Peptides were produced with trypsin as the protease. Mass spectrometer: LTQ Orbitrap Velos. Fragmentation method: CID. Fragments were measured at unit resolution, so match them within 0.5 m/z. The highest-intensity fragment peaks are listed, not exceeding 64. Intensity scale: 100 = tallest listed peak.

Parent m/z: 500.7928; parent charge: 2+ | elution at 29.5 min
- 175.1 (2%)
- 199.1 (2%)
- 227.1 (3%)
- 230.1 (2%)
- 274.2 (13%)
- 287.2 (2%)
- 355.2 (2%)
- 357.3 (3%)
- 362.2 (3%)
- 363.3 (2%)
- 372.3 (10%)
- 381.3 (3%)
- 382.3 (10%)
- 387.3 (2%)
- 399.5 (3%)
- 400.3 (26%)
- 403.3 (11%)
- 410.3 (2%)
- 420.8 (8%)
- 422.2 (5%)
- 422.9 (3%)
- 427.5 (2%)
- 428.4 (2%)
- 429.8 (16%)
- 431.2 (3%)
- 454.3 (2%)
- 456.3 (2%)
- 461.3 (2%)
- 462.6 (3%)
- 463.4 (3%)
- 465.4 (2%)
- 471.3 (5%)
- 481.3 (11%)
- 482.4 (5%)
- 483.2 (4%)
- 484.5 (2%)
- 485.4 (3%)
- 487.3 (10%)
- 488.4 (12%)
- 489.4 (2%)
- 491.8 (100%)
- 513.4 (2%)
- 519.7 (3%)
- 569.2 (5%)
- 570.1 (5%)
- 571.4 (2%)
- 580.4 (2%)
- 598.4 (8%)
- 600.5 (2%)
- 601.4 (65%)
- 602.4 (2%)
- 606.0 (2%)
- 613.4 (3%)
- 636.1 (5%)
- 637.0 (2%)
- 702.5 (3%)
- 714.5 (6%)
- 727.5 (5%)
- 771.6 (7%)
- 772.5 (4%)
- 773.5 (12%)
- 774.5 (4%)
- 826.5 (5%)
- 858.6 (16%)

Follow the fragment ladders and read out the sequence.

The precursor at m/z 500.7928 with charge 2+ has a neutral mass of 999.571 Da.

Starting from water plus a proton (19.018), the y series reads from the C-terminus:
y1 175.1: +156.1 = R
y2 274.2: +99.1 = V
y3 403.3: +129.1 = E
y5 601.4: +198.1 = a mass that would fit P + T, or V + V
y6 714.5: +113.1 = L/I
y7 771.6: +57.1 = G
y8 858.6: +87.0 = S
MH+ - last y ion: 142.0 = a gap consistent with A + A

Here is the b series, read from the N-terminus and starting from a proton (1.007):
b 287.2: +286.2 = a gap, left open
b 400.3: +113.1 = L/I
b 598.4: +198.1 = a mass that would fit P + T, or V + V
b 727.5: +129.1 = E
b 826.5: +99.0 = V
From the last b ion up to MH+ less water: 156.1 = R

Sequence with mass gaps: {142.0}SGL{198.1}EVR. L is written for L/I.

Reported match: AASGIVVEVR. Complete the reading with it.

AA accounts for the 142.0 gap (calc. 142.074).
VV accounts for the 198.1 gap (calc. 198.137).
Whole peptide: calculated 999.571 Da, measured 999.571.

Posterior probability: 99%
Labelled peaks:
175.1	y1
274.2	y2
287.2	b4
372.3	a5
382.3	b5-H2O
400.3	b5
403.3	y3
429.8	y8^2
471.3	a6
481.3	b6-H2O
482.4	b6-H2O+i
491.8	precursor-H2O^2
580.4	b7-H2O
598.4	b7
601.4	y5
602.4	y5+i
714.5	y6
727.5	b8
771.6	y7
772.5	y7+i
826.5	b9
858.6	y8